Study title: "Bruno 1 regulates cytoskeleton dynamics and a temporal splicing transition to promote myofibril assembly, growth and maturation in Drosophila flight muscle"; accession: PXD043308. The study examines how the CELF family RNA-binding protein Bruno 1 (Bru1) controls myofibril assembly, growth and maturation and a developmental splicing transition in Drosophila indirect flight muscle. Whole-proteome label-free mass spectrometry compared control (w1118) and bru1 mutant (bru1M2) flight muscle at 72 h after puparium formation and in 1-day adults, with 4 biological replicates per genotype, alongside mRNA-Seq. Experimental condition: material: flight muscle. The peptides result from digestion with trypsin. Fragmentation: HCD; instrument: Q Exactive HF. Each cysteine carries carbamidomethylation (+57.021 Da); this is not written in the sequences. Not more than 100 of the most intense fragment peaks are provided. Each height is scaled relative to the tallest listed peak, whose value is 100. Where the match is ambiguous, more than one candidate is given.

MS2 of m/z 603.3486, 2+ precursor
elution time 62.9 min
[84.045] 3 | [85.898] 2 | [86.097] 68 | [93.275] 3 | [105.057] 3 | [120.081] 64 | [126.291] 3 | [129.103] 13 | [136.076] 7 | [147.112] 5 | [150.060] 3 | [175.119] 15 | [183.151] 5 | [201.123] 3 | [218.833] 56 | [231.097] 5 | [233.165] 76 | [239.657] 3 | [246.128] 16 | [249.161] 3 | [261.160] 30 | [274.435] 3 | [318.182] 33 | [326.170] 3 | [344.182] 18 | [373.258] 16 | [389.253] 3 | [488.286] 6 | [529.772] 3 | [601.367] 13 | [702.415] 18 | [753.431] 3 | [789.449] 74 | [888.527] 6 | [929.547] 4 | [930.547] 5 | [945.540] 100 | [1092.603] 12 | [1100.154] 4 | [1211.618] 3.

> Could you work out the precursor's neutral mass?
1204.683 Da = 2 × (m/z − 1.00728).

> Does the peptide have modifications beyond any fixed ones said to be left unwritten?
None to report.

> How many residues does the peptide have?
Residues: 11.

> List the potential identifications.
LFGVSTLDVVR 0.99

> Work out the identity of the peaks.
immonium L/I 86.097, immonium F 120.081, y1 175.119, a2 233.165, b2 261.160, b3 318.182, y3 373.258, y4 488.286, y5 601.367, y6 702.415, y7 789.449, y8 888.527, y9 945.540, y10 1092.603

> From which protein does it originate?
Malate dehydrogenase, mitochondrial (Mdh2, Q9VEB1), residues 166 to 176.

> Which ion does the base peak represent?
m/z 945.540 is y9: the last 9 residues (GVSTLDVVR), charge 1+.